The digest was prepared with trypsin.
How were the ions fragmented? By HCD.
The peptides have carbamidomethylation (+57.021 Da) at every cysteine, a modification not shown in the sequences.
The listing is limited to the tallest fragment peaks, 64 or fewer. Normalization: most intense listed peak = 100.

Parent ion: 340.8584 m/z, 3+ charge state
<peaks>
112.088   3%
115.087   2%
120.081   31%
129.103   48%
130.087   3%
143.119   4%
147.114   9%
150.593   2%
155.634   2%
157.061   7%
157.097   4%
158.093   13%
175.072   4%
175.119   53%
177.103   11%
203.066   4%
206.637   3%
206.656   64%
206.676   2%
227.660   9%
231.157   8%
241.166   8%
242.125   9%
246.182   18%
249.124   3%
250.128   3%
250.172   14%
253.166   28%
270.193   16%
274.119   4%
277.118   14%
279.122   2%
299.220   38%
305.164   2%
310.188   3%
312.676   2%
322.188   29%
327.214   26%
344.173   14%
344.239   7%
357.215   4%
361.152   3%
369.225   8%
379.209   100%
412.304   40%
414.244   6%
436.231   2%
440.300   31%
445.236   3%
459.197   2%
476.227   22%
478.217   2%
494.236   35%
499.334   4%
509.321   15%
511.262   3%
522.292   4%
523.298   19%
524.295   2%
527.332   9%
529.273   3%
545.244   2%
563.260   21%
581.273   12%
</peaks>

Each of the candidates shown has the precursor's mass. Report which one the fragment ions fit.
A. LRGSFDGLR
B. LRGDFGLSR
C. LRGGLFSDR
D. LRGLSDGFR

Answer: D (LRGLSDGFR). Matched b and y ions by option: 4 for A, 3 for B, 3 for C and 9 for D.

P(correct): 0.99
Peak identities: Imm-R-NH3 112.088; Imm-F 120.081; y1-NH3 158.093; int(SD-CO) 175.072; y1 175.119; int(SD) 203.066; b2-NH3 253.166; b2 270.193; a3 299.220; y2-NH3 305.164; b3-NH3 310.188; b6-H2O++ 312.676; y2 322.188; b3 327.214; y3 379.209; a4 412.304; int(RGLS) 414.244; b4 440.300; y8-H2O++ 445.236; y4-H2O 476.227; y4 494.236; a5 499.334; b5-H2O 509.321; b5 527.332; y5-H2O 563.260; y5 581.273